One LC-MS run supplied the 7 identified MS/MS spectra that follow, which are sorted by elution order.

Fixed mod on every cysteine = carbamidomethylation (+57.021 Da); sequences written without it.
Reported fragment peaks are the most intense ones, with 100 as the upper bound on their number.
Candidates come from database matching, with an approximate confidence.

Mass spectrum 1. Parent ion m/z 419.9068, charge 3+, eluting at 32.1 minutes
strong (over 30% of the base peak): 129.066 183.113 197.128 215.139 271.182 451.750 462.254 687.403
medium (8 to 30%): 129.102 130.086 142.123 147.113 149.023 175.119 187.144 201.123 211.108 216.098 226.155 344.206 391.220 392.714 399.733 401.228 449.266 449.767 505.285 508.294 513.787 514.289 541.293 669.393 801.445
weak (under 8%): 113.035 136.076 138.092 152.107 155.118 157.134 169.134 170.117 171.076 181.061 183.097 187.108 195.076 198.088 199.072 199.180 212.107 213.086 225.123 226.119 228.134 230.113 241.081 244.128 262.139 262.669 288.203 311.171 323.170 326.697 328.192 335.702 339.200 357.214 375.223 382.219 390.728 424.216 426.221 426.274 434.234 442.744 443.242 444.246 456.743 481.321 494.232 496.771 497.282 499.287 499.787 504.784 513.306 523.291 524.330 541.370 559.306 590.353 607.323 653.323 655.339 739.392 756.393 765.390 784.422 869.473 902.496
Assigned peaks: y1 +K = 147.113, y2 +D = 262.139, y3 +L = 375.223, y4 +S = 462.254, y5 +K = 590.353, y6 +P = 687.403, y6^2 = 344.206, y7 +N = 801.445, y7^2 = 401.228, y8 +T = 902.496, y8^2 = 451.750, y9^2 +L = 508.294, y9^3 = 339.200, y1-H2O = 129.102, y1-NH3 = 130.086, y2-H2O = 244.128, y3-H2O = 357.214, y4-H2O = 444.246, y6-H2O = 669.393, y7-NH3 = 784.422, y7-NH3^2 = 392.714, y8-H2O^2 = 442.744, y8-NH3^2 = 443.242, y9-H2O^2 = 499.287, b2-H2O = 225.123, a2 = 215.139, int. PKSL = 426.274, int. PKSLD = 541.293, y9-H2O^2+i = 499.787
Call: EILTNPKSLDK
Probability correct: 0.99

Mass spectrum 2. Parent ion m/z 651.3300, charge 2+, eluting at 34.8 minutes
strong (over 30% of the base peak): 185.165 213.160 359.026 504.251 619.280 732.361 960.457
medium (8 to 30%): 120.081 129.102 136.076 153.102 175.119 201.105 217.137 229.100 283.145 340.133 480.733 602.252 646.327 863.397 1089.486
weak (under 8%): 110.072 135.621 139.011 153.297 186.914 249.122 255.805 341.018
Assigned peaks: y1 +R = 175.119, y4 +QSN = 504.251, y5 +D = 619.280, y6 +I = 732.361, y7 +M = 863.397, y8 +P = 960.457, y8^2 = 480.733, b2 +IV = 213.160, y5-NH3 = 602.252, a2 = 185.165, int. PM-CO = 201.105, int. PM = 229.100
Call: IVQ[Deamidated]PMIDQSNR
Probability correct: 0.99

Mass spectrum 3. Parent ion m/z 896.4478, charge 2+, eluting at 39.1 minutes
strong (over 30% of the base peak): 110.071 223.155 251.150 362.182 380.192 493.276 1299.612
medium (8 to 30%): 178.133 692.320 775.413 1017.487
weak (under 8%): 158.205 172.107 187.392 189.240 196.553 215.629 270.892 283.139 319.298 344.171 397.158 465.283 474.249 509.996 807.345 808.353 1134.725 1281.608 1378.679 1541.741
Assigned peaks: y5 = 692.320, y6 +N[Deamidated] = 807.345, y8 +PL = 1017.487, y11 +PGQ = 1299.612, y13 +EL = 1541.741, b2 +HL = 251.150, b3 +E = 380.192, b4 +L = 493.276, b7 +PGQ = 775.413, b3-H2O = 362.182, a2 = 223.155, a4 = 465.283, int. PGQ = 283.139, imm H = 110.071, y6+i = 808.353
Call: HLELPGQPLN[Deamidated]NYHMK
Probability correct: 0.90

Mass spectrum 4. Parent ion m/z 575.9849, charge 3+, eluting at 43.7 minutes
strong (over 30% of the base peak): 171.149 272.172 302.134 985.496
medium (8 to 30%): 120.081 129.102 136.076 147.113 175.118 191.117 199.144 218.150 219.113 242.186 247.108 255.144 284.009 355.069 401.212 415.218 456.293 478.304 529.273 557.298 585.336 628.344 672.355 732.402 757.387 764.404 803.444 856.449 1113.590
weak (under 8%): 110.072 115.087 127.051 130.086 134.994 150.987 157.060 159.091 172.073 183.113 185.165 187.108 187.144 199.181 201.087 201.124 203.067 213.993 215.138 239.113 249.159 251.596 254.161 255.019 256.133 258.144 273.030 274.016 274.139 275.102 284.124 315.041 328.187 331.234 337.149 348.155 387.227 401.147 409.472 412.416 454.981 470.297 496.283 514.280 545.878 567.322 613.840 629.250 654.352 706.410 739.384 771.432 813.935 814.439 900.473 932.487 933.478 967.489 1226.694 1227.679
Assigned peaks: y1 +R = 175.118, y2 +P = 272.172, y3 +E = 401.212, y4 +Q = 529.273, y5 +V = 628.344, y6 +E = 757.387, y7 +V = 856.449, y8 +E = 985.496, y9 +K = 1113.590, y9^2 = 557.298, y10^2 +L = 613.840, y13^2 +SDV = 764.404, y14^2 +V = 813.935, b2 +VV = 199.144, y2-H2O = 254.161, y2-NH3 = 255.144, y4-H2O^2 = 256.133, y8-H2O = 967.489, a2 = 171.149, int. VS = 187.108, int. SD = 203.067, int. LK = 242.186, int. KE = 258.144, int. VSD-H2O = 284.124, int. VSD = 302.134, int. DVL = 328.187, int. SDVL = 415.218, int. VLKE = 470.297, y14^2+i = 814.439
Call: VVSDVLKEVEVQEPR
Probability correct: 0.99

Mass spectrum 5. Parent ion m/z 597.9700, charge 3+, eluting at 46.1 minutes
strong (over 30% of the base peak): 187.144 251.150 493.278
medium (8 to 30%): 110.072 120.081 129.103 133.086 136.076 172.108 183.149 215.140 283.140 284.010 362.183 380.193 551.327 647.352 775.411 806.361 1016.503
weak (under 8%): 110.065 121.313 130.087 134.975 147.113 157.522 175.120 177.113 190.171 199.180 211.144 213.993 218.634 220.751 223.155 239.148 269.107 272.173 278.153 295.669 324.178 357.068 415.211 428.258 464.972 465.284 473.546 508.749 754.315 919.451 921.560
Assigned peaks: y1 +K = 147.113, y2 +M = 278.153, y3 +H = 415.211, y6 +NNY = 806.361, y7 +L = 919.451, y8 +P = 1016.503, y8^2 = 508.749, b2 +HL = 251.150, b3 +E = 380.193, b4 +L = 493.278, b5^2 +P = 295.669, b6 +G = 647.352, b6^2 = 324.178, b7 +Q = 775.411, y1-H2O = 129.103, y1-NH3 = 130.087, b3-H2O = 362.183, a2 = 223.155, a4 = 465.284, int. LP-CO = 183.149, int. LP = 211.144, int. HM = 269.107, int. PGQ = 283.140, imm H = 110.072, imm Y = 136.076
Call: HLELPGQPLNNYHMK picked at isotope +1
Probability correct: 0.90

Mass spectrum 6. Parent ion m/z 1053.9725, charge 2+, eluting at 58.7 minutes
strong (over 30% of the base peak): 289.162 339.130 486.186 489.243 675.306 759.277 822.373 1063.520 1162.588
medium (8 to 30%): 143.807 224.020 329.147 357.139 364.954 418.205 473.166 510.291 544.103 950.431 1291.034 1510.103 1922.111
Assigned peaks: y2 +NR = 289.162, y3 +E = 418.205, y4 +A = 489.243, y6 +GE = 675.306, y7 +F = 822.373, y8 +Q = 950.431, y9 +L = 1063.520, y10 +V = 1162.588, b4 = 357.139, b5 +E = 486.186, b8 +SDA = 759.277, b4-H2O = 339.130, a4 = 329.147
Call: [Gln->pyro-Glu]-QSSAESDAWVLQFGEAENR
Probability correct: 0.99

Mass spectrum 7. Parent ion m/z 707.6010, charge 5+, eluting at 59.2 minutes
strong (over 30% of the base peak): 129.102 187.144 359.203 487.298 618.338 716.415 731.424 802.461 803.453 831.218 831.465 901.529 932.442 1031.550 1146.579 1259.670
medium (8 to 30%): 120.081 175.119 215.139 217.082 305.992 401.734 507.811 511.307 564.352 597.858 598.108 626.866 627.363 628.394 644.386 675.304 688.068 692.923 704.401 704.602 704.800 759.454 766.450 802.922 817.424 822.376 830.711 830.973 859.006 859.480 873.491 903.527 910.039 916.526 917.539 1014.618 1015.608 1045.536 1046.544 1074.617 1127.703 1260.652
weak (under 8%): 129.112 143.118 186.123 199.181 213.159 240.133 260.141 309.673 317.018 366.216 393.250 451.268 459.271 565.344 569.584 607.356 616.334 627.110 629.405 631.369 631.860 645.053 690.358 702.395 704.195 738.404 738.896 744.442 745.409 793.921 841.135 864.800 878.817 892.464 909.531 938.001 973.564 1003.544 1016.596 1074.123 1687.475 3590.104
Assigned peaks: y1 +R = 175.119, y3 +PS = 359.203, y4 +K = 487.298, y5 +M = 618.338, y5^2 = 309.673, y6 +L = 731.424, y6^2 = 366.216, y7 +A = 802.461, y7^2 = 401.734, y8 +V = 901.529, y8^2 = 451.268, y9 +I = 1014.618, y9^2 = 507.811, y10 +L = 1127.703, y10^2 = 564.352, y11^2 +K = 628.394, y12^2 +E = 692.923, y13^2 +F = 766.450, y13^3 = 511.307, y15^2 +GK = 859.006, y16^2 +T = 909.531, y17^3 +L = 644.386, y19^2 +SE = 1074.123, y19^3 = 716.415, y23^3 = 873.491, b2 +TL = 215.139, b6 = 690.358, b8 +LL = 916.526, b9 +D = 1031.550, b10 +D = 1146.579, b11 +L = 1259.670, b17^2 = 938.001, a2 = 187.144, parent-NH3^5 = 704.195, int. GK = 186.123, int. IV = 213.159, int. SE = 217.082, int. MK = 260.141, imm F = 120.081, imm R = 129.112, parent-NH3^5+i = 704.401, parent-NH3^5+2i = 704.602, parent-NH3^5+3i = 704.800, y16^2+i = 910.039
Call: TLFGRDLLDDLKSELTGKFEKLIVALMKPSR
Probability correct: 0.99

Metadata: Source species: Homo sapiens. The digestion used trypsin. The spectra were recorded with HCD fragmentation.